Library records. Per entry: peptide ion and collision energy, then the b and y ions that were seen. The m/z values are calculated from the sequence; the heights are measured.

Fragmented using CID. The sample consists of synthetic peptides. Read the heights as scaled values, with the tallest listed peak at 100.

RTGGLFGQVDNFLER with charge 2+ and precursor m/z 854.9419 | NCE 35
(258.156 1) = b2
(304.162 1) = y2
(315.178 1) = b3
(345.190 1) = b7²⁺
(372.199 1) = b4
(409.219 1) = b8²⁺
(417.246 1) = y3
(446.730 1) = y7²⁺
(485.283 2) = b5
(516.267 1) = b10²⁺
(539.270 1) = y9²⁺
(564.314 3) = y4
(573.289 1) = b11²⁺
(612.804 1) = y10²⁺
(632.352 5) = b6
(646.823 7) = b12²⁺
(669.346 1) = y11²⁺
(678.357 97) = y5
(689.373 3) = b7
(703.365 1) = b13²⁺
(726.367 1) = y13²⁺
(776.891 2) = y14²⁺
(793.384 4) = y6
(817.432 6) = b8
(892.452 2) = y7
(916.500 5) = b9
(1020.511 1) = y8
(1031.527 100) = b10
(1077.532 7) = y9
(1145.570 6) = b11
(1224.601 4) = y10
(1292.638 6) = b12
(1337.685 1) = y11
(1394.706 1) = y12
(1405.722 5) = b13
(1451.728 4) = y13
(1534.765 19) = b14
(1552.775 7) = y14

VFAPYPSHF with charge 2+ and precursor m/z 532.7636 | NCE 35
(166.086 1) = y1
(244.119 1) = y4²⁺
(247.144 50) = b2
(303.145 1) = y2
(318.181 53) = b3
(325.650 1) = y5²⁺
(374.177 17) = y6²⁺
(390.177 1) = y3
(409.695 49) = y7²⁺
(415.234 1) = b4
(450.224 3) = b8²⁺
(483.229 3) = y8²⁺
(487.230 9) = y4
(578.297 5) = b5
(650.293 3) = y5
(675.350 1) = b6
(747.346 100) = y6
(762.382 1) = b7
(818.383 51) = y7
(899.441 1) = b8
(965.452 1) = y8

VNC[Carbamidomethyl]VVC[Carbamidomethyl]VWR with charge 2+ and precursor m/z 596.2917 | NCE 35
(175.119 4) = y1
(214.119 9) = b2
(310.652 1) = y4²⁺
(360.187 1) = y5²⁺
(361.198 50) = y2
(374.149 31) = b3
(409.721 1) = y6²⁺
(460.267 18) = y3
(473.218 29) = b4
(489.736 42) = y7²⁺
(546.758 27) = y8²⁺
(572.286 29) = b5
(620.297 85) = y4
(719.366 100) = y5
(732.317 8) = b6
(818.434 52) = y6
(831.385 21) = b7
(978.465 62) = y7
(1017.464 17) = b8
(1092.508 2) = y8

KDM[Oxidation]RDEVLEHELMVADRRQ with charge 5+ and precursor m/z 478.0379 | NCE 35
(147.076 2) = y1
(152.092 1) = y2²⁺
(153.764 1) = y3³⁺
(183.093 1) = b4³⁺
(192.107 1) = y4³⁺
(196.086 1) = b3²⁺
(221.436 4) = b5³⁺
(230.143 27) = y3²⁺
(244.129 2) = b2
(248.809 1) = y6³⁺
(264.450 1) = b6³⁺
(274.136 1) = b4²⁺
(287.656 1) = y4²⁺
(292.489 1) = y7³⁺
(297.473 1) = b7³⁺
(303.178 1) = y2
(323.175 1) = y5²⁺
(330.183 1) = y8³⁺
(331.650 1) = b5²⁺
(335.167 1) = b8³⁺
(372.709 5) = y6²⁺
(378.182 1) = b9³⁺
(391.165 1) = b3
(396.171 1) = b6²⁺
(418.884 8) = y10³⁺
(438.229 3) = y7²⁺
(445.705 6) = b7²⁺
(461.898 100) = y11³⁺
(494.771 1) = y8²⁺
(499.593 3) = y12³⁺
(502.247 1) = b8²⁺
(532.616 9) = y13³⁺
(547.266 1) = b4
(548.257 3) = b13³⁺
(559.293 5) = y9²⁺
(574.306 1) = y4
(581.280 5) = b14³⁺
(604.959 2) = b15³⁺
(613.972 2) = y15³⁺
(627.822 4) = y10²⁺
(643.301 23) = b16³⁺
(645.343 1) = y5
(662.293 1) = b5
(692.344 1) = y11²⁺
(695.335 1) = b17³⁺
(715.018 1) = y17³⁺
(744.411 1) = y6
(747.369 1) = b18³⁺
(753.360 1) = y18³⁺
(756.362 1) = b12²⁺
(791.335 1) = b6
(798.420 1) = y13²⁺
(821.882 2) = b13²⁺
(862.941 2) = y14²⁺
(871.416 1) = b14²⁺
(875.452 1) = y7
(890.404 1) = b7
(906.935 1) = b15²⁺
(920.455 1) = y15²⁺
(964.448 1) = b16²⁺
(988.536 1) = y8
(998.505 1) = y16²⁺
(1003.488 1) = b8
(1042.499 1) = b17²⁺
(1117.578 1) = y9
(1254.637 1) = y10
(1398.632 1) = b11

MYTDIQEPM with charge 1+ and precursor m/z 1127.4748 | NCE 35
(376.154 1) = y3
(396.159 1) = b3
(504.212 4) = y4
(511.186 3) = b4
(617.296 3) = y5
(624.270 7) = b5
(732.323 6) = y6
(752.328 10) = b6
(833.371 2) = y7
(881.371 100) = b7
(978.424 3) = b8
(996.434 1) = y8

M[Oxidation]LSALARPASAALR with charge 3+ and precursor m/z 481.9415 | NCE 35
(175.119 1) = y1
(180.124 1) = y3²⁺
(259.158 1) = y5²⁺
(261.127 11) = b2
(288.203 1) = y2
(294.677 1) = y6²⁺
(343.203 1) = y7²⁺
(348.159 3) = b3
(359.240 1) = y3
(380.213 4) = b7²⁺
(419.196 1) = b4
(421.254 5) = y8²⁺
(430.277 2) = y4
(456.772 17) = y9²⁺
(464.258 1) = b9²⁺
(507.774 1) = b10²⁺
(513.314 15) = y10²⁺
(517.309 1) = y5
(532.280 1) = b5
(543.292 1) = b11²⁺
(548.833 20) = y11²⁺
(578.811 1) = b12²⁺
(588.346 1) = y6
(592.349 100) = y12²⁺
(603.317 1) = b6
(635.353 1) = b13²⁺
(648.891 7) = y13²⁺
(685.399 3) = y7
(759.418 1) = b7
(841.500 1) = y8
(856.471 1) = b8
(912.537 1) = y9
(927.508 1) = b9
(1014.540 1) = b10
(1096.659 1) = y11
(1156.614 1) = b12

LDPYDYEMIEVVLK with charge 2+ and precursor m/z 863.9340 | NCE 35
(260.197 1) = y2
(326.171 1) = b3
(359.265 1) = y3
(416.254 1) = y7²⁺
(458.334 2) = y4
(489.234 1) = b4
(562.307 1) = y9²⁺
(587.376 3) = y5
(604.261 2) = b5
(700.460 3) = y6
(701.352 2) = y11²⁺
(749.879 100) = y12²⁺
(767.325 3) = b6
(807.392 5) = y13²⁺
(831.501 8) = y7
(896.367 2) = b7
(960.543 4) = y8
(1027.408 2) = b8
(1123.607 5) = y9
(1140.492 2) = b9
(1238.634 4) = y10
(1269.534 2) = b10
(1368.603 1) = b11
(1401.697 1) = y11
(1467.671 1) = b12
(1498.750 2) = y12
(1580.755 1) = b13
(1613.777 1) = y13

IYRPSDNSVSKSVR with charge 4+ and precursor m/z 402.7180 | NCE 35
(175.119 1) = y1
(181.113 1) = y3²⁺
(217.132 1) = b3²⁺
(245.161 1) = y4²⁺
(274.187 1) = y2
(277.155 1) = b2
(288.677 1) = y5²⁺
(292.835 1) = y8³⁺
(309.174 1) = b5²⁺
(338.211 1) = y6²⁺
(360.188 1) = y10³⁺
(361.219 2) = y3
(366.687 1) = b6²⁺
(381.727 1) = y7²⁺
(392.539 1) = y11³⁺
(416.551 1) = b11³⁺
(423.709 1) = b7²⁺
(433.256 1) = b3
(438.749 4) = y8²⁺
(444.572 19) = y12³⁺
(467.225 1) = b8²⁺
(478.584 1) = b13³⁺
(489.314 3) = y4
(496.262 1) = y9²⁺
(498.927 100) = y13³⁺
(516.759 1) = b9²⁺
(530.309 1) = b4
(539.778 1) = y10²⁺
(560.275 1) = b10²⁺
(576.346 2) = y5
(588.304 1) = y11²⁺
(617.341 1) = b5
(624.323 1) = b11²⁺
(666.355 1) = y12²⁺
(675.415 1) = y6
(717.373 1) = b13²⁺
(732.367 1) = b6
(762.447 1) = y7
(846.410 1) = b7
(933.442 1) = b8
(991.517 1) = y9
(1119.543 1) = b10

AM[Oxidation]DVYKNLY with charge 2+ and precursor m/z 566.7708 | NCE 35
(182.081 27) = y1
(219.080 12) = b2
(269.155 1) = y4²⁺
(295.165 14) = y2
(334.107 22) = b3
(350.687 1) = y5²⁺
(362.670 5) = b6²⁺
(400.221 1) = y6²⁺
(409.208 3) = y3
(419.692 5) = b7²⁺
(433.175 40) = b4
(457.735 1) = y7²⁺
(476.234 63) = b8²⁺
(531.252 8) = y8²⁺
(537.303 25) = y4
(596.238 27) = b5
(700.366 79) = y5
(724.333 11) = b6
(799.435 15) = y6
(838.376 32) = b7
(914.462 61) = y7
(951.460 100) = b8
(1061.497 1) = y8